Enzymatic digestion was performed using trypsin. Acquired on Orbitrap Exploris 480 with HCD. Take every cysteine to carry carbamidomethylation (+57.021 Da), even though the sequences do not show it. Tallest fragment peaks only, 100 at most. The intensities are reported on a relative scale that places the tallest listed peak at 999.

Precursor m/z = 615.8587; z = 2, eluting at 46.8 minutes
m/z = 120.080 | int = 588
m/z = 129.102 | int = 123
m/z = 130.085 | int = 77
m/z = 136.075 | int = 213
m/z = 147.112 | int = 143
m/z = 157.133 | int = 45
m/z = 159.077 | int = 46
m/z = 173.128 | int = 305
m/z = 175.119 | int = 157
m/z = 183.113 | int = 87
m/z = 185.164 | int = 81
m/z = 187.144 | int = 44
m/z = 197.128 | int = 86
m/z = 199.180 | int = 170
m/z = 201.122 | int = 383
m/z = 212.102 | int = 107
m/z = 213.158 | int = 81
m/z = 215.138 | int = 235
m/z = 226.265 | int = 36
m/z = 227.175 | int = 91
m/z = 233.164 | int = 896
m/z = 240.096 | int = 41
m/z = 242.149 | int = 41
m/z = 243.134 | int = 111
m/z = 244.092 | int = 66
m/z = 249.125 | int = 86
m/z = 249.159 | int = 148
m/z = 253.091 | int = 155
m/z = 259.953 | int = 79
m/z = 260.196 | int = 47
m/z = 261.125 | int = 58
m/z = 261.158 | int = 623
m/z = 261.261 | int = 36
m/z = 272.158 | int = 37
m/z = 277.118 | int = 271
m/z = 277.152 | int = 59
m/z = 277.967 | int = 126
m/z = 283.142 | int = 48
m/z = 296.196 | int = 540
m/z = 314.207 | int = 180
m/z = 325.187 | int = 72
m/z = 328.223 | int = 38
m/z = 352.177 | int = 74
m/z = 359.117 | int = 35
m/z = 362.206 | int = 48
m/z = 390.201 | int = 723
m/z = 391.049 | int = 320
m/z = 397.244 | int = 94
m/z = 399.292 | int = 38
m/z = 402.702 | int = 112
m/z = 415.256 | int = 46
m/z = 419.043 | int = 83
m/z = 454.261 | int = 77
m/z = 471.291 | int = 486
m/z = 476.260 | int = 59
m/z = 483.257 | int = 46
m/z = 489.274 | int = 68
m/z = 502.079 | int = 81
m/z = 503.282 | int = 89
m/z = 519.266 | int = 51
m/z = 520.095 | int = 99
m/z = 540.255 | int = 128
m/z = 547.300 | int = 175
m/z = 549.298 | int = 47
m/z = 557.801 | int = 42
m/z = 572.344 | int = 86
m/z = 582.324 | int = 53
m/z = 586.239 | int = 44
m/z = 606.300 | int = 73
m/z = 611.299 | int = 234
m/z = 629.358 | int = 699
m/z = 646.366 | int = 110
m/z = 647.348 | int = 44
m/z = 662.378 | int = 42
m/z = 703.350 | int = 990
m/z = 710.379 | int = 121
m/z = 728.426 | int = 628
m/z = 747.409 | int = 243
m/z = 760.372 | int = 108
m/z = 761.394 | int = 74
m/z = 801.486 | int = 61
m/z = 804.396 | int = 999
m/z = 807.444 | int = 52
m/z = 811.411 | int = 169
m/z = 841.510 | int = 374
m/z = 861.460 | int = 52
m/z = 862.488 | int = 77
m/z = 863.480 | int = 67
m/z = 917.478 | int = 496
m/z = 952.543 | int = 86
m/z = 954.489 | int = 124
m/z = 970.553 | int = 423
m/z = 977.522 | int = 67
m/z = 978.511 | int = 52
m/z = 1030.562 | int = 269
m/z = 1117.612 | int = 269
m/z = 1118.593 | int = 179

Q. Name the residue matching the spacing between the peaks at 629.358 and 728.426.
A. Spacing 99.068 -> valine (V), residue mass 99.068.

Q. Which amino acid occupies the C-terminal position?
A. Residue: lysine (K).

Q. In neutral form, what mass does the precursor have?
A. 1229.703 Da, obtained as 2 × (m/z − 1.00728).

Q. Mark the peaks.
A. 147.112 -> y1+; 260.196 -> y2+; 471.291 -> y4+; 629.358 -> y6+; 728.426 -> y7+; 841.510 -> y8+; 970.553 -> y9+; 1117.612 -> y10+; 261.158 -> b2+; 390.201 -> b3+; 503.282 -> b4+; 129.102 -> y1-H2O+; 130.085 -> y1-NH3+; 454.261 -> y4-NH3+; 952.543 -> y9-H2O+; 954.489 -> b9-NH3+; 233.164 -> a2+; 362.206 -> a3+; 325.187 -> PNI internal; 120.080 -> imm(F)

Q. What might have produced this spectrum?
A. IFEIVGTPNIK
Certainty: 99%

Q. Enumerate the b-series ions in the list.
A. b2, b3 and b4.

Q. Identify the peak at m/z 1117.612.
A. Ion: y10+. m/z: 1117.612. Corresponds to the last 10 residues (FEIVGTPNIK), charge 1+.